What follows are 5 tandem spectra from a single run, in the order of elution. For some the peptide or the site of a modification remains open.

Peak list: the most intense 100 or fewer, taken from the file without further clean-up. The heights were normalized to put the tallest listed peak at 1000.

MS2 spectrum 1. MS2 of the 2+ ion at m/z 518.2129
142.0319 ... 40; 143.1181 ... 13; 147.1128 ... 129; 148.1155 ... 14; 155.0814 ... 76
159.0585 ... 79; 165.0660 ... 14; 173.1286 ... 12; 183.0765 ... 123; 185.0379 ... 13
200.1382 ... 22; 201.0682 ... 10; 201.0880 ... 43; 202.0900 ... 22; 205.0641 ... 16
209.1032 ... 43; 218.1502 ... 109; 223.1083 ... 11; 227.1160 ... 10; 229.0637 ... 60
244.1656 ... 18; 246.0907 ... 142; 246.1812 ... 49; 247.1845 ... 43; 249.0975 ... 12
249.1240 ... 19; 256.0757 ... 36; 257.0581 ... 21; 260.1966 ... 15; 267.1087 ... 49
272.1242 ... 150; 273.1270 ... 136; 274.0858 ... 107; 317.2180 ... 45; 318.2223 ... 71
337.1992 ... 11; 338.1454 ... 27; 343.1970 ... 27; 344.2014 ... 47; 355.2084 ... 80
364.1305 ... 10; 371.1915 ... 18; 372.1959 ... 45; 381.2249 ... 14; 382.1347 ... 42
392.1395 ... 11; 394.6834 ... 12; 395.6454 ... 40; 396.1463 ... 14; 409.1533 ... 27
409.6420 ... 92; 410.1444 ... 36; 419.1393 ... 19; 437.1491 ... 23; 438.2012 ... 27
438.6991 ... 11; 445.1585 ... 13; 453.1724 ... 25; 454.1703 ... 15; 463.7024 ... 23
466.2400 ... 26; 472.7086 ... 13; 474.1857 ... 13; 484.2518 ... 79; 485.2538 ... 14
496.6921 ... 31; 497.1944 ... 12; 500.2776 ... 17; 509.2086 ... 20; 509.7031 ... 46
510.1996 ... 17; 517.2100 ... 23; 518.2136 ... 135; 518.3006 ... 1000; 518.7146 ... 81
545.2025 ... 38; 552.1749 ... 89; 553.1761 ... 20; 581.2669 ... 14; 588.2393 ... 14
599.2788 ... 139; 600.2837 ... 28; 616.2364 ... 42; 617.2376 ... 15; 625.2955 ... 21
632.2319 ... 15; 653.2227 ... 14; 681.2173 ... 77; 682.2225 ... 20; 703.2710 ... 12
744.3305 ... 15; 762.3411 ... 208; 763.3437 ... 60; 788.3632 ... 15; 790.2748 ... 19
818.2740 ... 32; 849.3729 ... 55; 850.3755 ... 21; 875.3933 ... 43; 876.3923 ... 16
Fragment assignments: no ion series assigned
Proposed sequence: unassigned
Measured neutral mass: 1034.411 Da

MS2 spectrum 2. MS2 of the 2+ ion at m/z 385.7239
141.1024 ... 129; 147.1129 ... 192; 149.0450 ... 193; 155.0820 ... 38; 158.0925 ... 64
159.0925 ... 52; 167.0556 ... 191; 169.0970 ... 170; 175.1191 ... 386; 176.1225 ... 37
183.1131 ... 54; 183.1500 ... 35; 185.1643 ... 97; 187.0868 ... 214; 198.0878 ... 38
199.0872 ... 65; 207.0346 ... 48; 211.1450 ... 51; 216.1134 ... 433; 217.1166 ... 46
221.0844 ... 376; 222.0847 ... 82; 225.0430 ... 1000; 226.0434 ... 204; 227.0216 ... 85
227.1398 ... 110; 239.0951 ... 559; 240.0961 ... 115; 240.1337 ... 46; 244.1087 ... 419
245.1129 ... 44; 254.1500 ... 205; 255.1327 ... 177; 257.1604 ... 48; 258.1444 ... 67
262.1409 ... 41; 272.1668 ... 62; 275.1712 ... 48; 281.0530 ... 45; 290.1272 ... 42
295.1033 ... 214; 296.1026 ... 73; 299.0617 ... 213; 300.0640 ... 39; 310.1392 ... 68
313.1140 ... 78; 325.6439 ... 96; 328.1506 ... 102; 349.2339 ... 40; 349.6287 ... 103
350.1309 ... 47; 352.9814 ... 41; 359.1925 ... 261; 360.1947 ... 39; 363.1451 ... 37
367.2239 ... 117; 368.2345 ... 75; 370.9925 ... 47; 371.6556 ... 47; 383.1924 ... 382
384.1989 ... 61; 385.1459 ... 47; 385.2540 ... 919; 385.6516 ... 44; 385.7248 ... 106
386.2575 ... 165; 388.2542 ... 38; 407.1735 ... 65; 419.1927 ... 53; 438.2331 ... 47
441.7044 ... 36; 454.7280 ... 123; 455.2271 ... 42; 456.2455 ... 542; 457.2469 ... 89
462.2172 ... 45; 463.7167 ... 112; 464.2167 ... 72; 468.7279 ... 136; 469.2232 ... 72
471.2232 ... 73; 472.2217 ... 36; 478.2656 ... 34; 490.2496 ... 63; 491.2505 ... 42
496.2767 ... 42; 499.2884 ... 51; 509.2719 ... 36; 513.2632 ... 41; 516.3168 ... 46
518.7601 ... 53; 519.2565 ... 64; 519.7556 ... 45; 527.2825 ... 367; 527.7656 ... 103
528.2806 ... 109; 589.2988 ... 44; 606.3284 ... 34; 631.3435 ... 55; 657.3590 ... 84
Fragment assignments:
b(4)	383.1924
y(1)	147.1129
prec(2+)	385.7248
y(2)-NH3	258.1444
b(4) isotope	384.1989
y(6)	631.3435
b(2)	211.1450
y(2)-H2O	257.1604
y(2)	275.1712
b(5)	496.2767
y(3)	388.2542
a(2)	183.1500
b(5)-H2O	478.2656
b(6)-H2O	606.3284
Proposed sequence: [+26.0157]-LADGLQK
Conf.: 40%
Measured neutral mass: 769.433 Da

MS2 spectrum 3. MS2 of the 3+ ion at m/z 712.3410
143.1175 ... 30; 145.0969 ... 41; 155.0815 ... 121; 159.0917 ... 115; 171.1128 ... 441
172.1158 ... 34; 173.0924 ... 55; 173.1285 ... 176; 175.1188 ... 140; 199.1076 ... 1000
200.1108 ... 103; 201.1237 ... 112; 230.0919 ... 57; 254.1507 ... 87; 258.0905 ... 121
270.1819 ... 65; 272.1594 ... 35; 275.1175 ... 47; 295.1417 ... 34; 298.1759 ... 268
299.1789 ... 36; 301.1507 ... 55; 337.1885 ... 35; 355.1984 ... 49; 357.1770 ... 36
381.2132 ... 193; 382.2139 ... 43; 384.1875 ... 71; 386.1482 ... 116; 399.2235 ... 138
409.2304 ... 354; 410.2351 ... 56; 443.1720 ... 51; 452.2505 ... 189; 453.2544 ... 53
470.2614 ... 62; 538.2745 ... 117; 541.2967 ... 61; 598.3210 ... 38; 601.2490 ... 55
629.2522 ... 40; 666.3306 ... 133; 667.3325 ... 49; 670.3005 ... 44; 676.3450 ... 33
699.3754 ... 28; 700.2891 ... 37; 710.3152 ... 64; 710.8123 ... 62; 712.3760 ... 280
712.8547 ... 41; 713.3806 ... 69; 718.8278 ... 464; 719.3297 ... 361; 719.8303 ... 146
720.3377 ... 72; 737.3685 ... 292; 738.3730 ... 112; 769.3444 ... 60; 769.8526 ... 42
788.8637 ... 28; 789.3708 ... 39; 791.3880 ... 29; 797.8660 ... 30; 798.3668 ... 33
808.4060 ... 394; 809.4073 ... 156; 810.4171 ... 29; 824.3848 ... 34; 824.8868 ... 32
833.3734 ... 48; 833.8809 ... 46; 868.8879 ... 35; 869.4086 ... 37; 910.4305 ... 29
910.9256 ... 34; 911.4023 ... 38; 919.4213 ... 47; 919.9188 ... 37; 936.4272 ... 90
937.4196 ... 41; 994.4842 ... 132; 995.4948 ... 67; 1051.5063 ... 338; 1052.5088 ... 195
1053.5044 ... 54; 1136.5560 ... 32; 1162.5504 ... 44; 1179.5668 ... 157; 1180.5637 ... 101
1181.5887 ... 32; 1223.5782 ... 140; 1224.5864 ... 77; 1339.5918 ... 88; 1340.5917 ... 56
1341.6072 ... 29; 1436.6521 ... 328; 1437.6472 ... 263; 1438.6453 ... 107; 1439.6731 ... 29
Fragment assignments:
b(2)	199.1076
y(12)(2+)	718.8278
a(2)	171.1128
y(7)	808.4060
y(12)(2+) isotope	719.3297
y(3)	409.2304
y(9)	1051.5063
y(12)	1436.6521
y(6)	737.3685
b(3)	298.1759
y(12) isotope	1437.6472
y(9) isotope	1052.5088
b(4)-H2O	381.2132
b(5)-H2O	452.2505
int. VT-CO	173.1285
y(10)	1179.5668
y(7) isotope	809.4073
y(12)(2+) 2nd isotope	719.8303
y(1)	175.1188
b(4)	399.2235
y(5)	666.3306
y(8)	994.4842
int. PC[+57.0215]	258.0905
int. TA-H2O	155.0815
y(4)	538.2745
int. PC[+57.0215]Q	386.1482
W immonium	159.0917
y(6) isotope	738.3730
int. VT	201.1237
y(12) 2nd isotope	1438.6453
b(2) isotope	200.1108
y(10) isotope	1180.5637
y(11)	1339.5918
int. AVT-H2O	254.1507
y(12)(2+) 3rd isotope	720.3377
y(8) isotope	995.4948
a(3)	270.1819
y(12)-NH3(2+)	710.3152
b(5)	470.2614
y(12)-NH3(2+) isotope	710.8123
b(6)	541.2967
y(13)(2+)	769.3444
y(11) isotope	1340.5917
y(3) isotope	410.2351
int. TA	173.0924
int. TAAG	301.1507
y(9) 2nd isotope	1053.5044
b(5)-H2O isotope	453.2544
int. PC[+57.0215]QG	443.1720
y(5) isotope	667.3325
y(15)(2+)	833.3734
y(17)(2+)	919.4213
y(15)(2+) isotope	833.8809
y(10)-NH3	1162.5504
y(11)(2+)	670.3005
b(4)-H2O isotope	382.2139
y(13)(2+) isotope	769.8526
int. TA-CO	145.0969
int. PC[+57.0215]QGW	629.2522
y(14)-H2O(2+) isotope	789.3708
b(7)	598.3210
int. PC[+57.0215]QGWA	700.2891
y(17)(2+) isotope	919.9188
b(3) isotope	299.1789
int. AVT	272.1594
a(2) isotope	172.1158
y(15)-H2O(2+)	824.3848
y(14)(2+) isotope	798.3668
y(15)-H2O(2+) isotope	824.8868
y(14)(2+)	797.8660
y(7)-NH3	791.3880
y(7) 2nd isotope	810.4171
y(14)-H2O(2+)	788.8637
Proposed sequence: [+26.0157]-TAVTAAGTPC[+57.0215]QGWAAQEPHR
Conf.: 90%
Mass error: -0.1 ppm; Measured neutral mass: 2134.001 Da

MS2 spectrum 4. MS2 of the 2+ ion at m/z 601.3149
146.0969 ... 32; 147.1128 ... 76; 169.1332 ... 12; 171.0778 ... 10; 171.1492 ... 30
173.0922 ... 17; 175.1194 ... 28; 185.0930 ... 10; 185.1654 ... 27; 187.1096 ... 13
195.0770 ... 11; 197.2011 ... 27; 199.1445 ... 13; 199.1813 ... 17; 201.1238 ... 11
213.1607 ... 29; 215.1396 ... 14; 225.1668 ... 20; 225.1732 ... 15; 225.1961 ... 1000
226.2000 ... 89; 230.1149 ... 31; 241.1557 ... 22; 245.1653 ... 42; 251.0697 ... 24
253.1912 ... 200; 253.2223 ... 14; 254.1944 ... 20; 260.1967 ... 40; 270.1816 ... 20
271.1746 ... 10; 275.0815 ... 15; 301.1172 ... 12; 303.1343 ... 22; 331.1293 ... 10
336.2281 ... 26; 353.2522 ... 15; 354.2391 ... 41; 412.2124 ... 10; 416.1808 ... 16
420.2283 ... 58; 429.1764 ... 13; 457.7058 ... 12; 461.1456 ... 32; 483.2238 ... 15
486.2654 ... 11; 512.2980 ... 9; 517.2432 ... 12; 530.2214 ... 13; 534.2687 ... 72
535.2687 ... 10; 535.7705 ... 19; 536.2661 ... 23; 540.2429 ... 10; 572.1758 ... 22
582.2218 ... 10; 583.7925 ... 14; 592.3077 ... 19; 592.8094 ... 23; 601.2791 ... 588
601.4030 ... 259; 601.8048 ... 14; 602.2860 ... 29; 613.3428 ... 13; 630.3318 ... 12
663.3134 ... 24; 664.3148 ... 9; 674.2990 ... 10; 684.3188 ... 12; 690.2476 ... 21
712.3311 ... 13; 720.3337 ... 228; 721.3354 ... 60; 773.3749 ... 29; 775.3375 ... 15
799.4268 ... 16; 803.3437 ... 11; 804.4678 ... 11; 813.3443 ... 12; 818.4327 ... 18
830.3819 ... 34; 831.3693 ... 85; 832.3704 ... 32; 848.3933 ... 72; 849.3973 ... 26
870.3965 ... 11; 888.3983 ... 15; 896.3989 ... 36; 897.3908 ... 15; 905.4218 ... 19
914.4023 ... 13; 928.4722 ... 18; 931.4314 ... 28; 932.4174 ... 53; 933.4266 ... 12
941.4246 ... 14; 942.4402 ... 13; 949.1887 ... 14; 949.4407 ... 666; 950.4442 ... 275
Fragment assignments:
a(2)	225.1961
y(8)	949.4407
y(8) isotope	950.4442
y(6)	720.3337
b(2)	253.1912
a(2) isotope	226.2000
y(7)-NH3	831.3693
y(1)	147.1128
y(4)	534.2687
y(7)	848.3933
y(6) isotope	721.3354
y(3)	420.2283
y(8)-NH3	932.4174
b(3)	354.2391
y(2)	260.1967
y(7)-H2O	830.3819
y(7)-NH3 isotope	832.3704
int. GENC[+57.0215]	461.1456
int. TQ	230.1149
y(8)-H2O	931.4314
y(7) isotope	849.3973
b(3)-H2O	336.2281
y(5)	663.3134
prec-H2O(2+) isotope	592.8094
b(2) isotope	254.1944
prec-H2O(2+)	592.3077
int. TQGE	416.1808
int. NC[+57.0215]	275.0815
int. IT	215.1396
int. QGEN	429.1764
b(8)	942.4402
y(4)-NH3	517.2432
y(8)-NH3 isotope	933.4266
y(4) isotope	535.2687
y(5) isotope	664.3148
Proposed sequence: [+26.0157]-LITQGENC[+57.0215]IK
Conf.: 70%
Measured neutral mass: 1200.615 Da

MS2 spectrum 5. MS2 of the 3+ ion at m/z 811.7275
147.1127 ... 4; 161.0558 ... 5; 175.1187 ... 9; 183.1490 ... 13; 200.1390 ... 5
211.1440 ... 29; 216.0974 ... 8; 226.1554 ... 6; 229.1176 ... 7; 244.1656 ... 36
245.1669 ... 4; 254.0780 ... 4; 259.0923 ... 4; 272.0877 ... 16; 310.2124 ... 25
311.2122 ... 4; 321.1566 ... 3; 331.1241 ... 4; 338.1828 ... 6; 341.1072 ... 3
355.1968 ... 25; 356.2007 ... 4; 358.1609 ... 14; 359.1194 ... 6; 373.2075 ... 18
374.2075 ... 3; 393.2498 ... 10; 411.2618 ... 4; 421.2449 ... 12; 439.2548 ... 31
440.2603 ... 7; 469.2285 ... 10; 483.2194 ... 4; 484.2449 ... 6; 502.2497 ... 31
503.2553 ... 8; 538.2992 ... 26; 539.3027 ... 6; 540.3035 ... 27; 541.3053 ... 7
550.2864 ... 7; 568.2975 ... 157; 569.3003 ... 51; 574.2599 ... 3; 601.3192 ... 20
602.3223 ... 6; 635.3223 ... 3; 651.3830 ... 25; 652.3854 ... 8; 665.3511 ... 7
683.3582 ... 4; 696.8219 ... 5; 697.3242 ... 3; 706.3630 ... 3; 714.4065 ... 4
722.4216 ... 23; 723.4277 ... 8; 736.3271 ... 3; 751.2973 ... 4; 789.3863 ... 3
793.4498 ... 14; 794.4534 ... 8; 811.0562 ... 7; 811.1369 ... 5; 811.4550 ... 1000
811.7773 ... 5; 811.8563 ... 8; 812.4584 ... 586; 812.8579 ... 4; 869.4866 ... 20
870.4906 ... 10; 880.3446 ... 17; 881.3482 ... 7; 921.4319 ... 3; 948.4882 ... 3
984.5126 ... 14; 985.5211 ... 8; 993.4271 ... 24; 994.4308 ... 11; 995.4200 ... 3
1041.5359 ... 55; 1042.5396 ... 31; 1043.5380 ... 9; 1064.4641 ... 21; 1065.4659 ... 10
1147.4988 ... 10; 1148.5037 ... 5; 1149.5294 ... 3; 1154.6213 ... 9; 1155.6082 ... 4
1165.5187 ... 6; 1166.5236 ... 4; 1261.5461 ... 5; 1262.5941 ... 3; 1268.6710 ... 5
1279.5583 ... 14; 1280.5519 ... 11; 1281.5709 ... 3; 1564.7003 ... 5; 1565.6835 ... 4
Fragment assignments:
y(9)	1041.5359
y(9) isotope	1042.5396
y(4)	538.2992
y(5)	651.3830
b(9)	993.4271
y(6)	722.4216
b(10)	1064.4641
y(7)	869.4866
b(8)	880.3446
b(2)	272.0877
b(12)	1279.5583
y(8)	984.5126
b(9) isotope	994.4308
b(12) isotope	1280.5519
b(10) isotope	1065.4659
b(11)-H2O	1147.4988
y(7) isotope	870.4906
y(1)	175.1187
y(9) 2nd isotope	1043.5380
y(10)	1154.6213
y(6) isotope	723.4277
y(5) isotope	652.3854
y(8) isotope	985.5211
b(8) isotope	881.3482
y(4) isotope	539.3027
b(11)	1165.5187
y(8)-NH3(2+)	484.2449
b(3)	359.1194
y(2)	338.1828
y(11)	1268.6710
b(11)-H2O isotope	1148.5037
b(13)(2+)	696.8219
b(12)-H2O	1261.5461
b(15)	1564.7003
b(2)-H2O	254.0780
b(11) isotope	1166.5236
a(3)	331.1241
b(7)	751.2973
b(13)(2+) isotope	697.3242
y(2)-NH3	321.1566
b(11)-H2O(2+)	574.2599
b(3)-H2O	341.1072
Proposed sequence: [+27.9949]-DQSPASHEIATNLGDFAISLYR
Conf.: 75%
Measured neutral mass: 2432.161 Da

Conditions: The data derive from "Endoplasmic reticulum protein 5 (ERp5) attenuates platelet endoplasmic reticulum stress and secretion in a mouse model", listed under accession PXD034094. The origin of the sample is Mus musculus. Conditions of this sample: genotype: wild type; material: platelet releasate; treatment: thrombin 0.5 U/ml; time: 5 min; sex: male. The peptides come from proteins digested with trypsin. MS/MS on Q Exactive HF, fragmentation by HCD.